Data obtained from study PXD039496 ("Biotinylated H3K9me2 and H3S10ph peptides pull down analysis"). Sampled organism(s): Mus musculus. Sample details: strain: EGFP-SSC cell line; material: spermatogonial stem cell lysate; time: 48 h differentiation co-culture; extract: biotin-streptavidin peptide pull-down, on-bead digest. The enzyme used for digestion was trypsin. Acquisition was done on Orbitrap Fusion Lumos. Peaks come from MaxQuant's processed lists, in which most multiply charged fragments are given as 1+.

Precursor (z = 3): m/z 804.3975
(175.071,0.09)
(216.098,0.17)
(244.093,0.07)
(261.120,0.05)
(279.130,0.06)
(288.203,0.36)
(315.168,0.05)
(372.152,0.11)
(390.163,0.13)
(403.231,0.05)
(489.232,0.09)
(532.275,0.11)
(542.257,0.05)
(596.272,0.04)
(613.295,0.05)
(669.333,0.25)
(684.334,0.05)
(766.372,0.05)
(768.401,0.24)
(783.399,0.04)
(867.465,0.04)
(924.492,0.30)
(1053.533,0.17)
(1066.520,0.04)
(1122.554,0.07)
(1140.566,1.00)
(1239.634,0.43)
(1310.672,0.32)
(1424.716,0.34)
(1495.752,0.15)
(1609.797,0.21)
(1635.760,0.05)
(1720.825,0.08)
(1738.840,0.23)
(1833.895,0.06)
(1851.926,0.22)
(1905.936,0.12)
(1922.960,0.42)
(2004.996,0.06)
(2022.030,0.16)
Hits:
1. SSSQVALENANAVSEGVVHEDLR | firm
Modified residues: none
Theoretical neutral mass: 2410.1724 Da
Precursor mass error: -0.7 ppm
Intensity explained: 92%
Backbone bonds with an ion: 19 of 22
Protein: Nucleolar protein 56 (Nop56, Q9D6Z1)
Location: 55-77
Peptide ends: one end was not made by the enzyme
Order not fixed by the main ion series: S3-Q4, L22-R23
Peak annotations:
175.071,b2+
216.098,internal SQ
244.093,b3-H2O+
288.203,y2+
315.168,internal SQV
372.152,b4-H2O+
390.163,b4+
403.231,y3+
489.232,b5+
532.275,y4+
542.257,b6-H2O+
669.333,y5+
768.401,y6+
867.465,y7+
924.492,y8+
1053.533,y9+
1122.554,y10-H2O+
1140.566,y10+
1239.634,y11+
1310.672,y12+
1424.716,y13+
1495.752,y14+
1609.797,y15+
1720.825,y16-H2O+
1738.840,y16+
1851.926,y17+
1905.936,y18-NH3+
1922.960,y18+
2004.996,y19-NH3+
2022.030,y19+